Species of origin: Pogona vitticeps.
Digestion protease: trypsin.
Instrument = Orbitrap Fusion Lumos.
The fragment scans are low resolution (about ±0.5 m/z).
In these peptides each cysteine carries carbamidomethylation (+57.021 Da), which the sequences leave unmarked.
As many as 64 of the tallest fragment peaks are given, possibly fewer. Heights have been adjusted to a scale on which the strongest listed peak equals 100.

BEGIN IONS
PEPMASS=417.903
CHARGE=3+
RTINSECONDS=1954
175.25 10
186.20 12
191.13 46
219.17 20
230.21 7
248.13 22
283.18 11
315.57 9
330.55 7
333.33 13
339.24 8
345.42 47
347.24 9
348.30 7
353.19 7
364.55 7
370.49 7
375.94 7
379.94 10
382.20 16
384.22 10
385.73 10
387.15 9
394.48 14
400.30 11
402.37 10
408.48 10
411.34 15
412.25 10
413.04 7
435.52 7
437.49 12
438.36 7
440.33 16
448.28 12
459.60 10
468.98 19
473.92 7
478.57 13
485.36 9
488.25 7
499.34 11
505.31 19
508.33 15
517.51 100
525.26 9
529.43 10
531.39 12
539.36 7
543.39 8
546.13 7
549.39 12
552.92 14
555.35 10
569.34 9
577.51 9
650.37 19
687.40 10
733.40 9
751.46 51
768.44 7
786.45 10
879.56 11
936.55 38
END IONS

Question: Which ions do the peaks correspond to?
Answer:
* 248.13 = y2 +TK
* 347.24 = y3 +V
* 448.28 = y4 +T
* 549.39 = y5 +T
* 650.37 = y6 +T
* 751.46 = y7 +T
* 879.56 = y8 +K
* 440.33 = y8(2+)
* 936.55 = y9 +G
* 468.98 = y9(2+)
* 517.51 = y10(2+) +P
* 345.42 = y10(3+)
* 552.92 = y11(2+) +A
* 219.17 = b2 +FA
* 230.21 = y2-H2O
* 786.45 = b8-H2O
* 191.13 = a2

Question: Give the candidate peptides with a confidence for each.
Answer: FAPGKTTTTVTK, almost certain, 99%

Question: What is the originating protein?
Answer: LIM domain-binding protein 3 isoform X1 (LDB3, A0A6J0ULN4), residues 555 to 566.

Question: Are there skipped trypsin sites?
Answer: It contains 1, located after K5.

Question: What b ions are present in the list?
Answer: b2.

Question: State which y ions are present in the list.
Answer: y2, y3, y4, y5, y6, y7, y8, y9, y10 and y11.